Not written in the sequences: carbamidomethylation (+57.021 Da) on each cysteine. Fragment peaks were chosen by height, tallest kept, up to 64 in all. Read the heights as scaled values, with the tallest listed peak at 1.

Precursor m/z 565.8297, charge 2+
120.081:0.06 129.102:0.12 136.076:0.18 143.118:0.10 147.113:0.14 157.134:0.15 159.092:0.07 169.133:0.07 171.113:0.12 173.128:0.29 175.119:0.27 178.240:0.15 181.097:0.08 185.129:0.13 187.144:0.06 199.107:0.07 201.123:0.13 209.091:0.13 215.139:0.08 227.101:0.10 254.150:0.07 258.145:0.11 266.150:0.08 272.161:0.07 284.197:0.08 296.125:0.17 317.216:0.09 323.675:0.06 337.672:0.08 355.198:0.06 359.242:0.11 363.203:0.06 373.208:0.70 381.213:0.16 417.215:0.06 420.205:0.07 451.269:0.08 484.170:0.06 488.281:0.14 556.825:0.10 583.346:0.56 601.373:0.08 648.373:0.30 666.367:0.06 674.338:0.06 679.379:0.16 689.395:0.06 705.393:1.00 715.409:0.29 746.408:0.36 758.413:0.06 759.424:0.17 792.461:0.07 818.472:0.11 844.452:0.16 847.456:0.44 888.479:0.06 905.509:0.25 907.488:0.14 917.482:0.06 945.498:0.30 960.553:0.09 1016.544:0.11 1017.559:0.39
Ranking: {"LGLTYPLPEK": "high, 99%"}
PTMs: none
Monoisotopic mass: 1129.6383 Da
Matched intensity: 35%
Backbone bonds with an ion: 7 of 9
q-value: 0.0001
Measured neutral mass: 1129.645 Da
Order not shown by the fragments: P6-L7, P8-E9
Ions assigned:
147.113	y1 +K
373.208	y3 +PE
583.346	y5 +PL
746.408	y6 +Y
847.456	y7 +T
1017.559	y9 +GL
171.113	b2 +LG
284.197	b3 +L
129.102	y1-H2O
258.145	y2-H2O
355.198	y3-H2O
143.118	a2
556.825	parent-H2O^2
254.150	GLT-H2O internal
272.161	GLT internal
136.076	immonium Y
Looks chimeric with: EPSLGPSFGIK (2+, m/z 566.31): b2 227.101, y3 317.216, y6 648.373, y7 705.393, y8 818.472, y9 905.509

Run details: Taxonomy: Moorella thermoacetica ATCC 39073. Recorded for this sample: strain: ATCC 39073. Protease for the digest: trypsin. The fragmentation method was HCD, and the measurements were made on Orbitrap Fusion Lumos.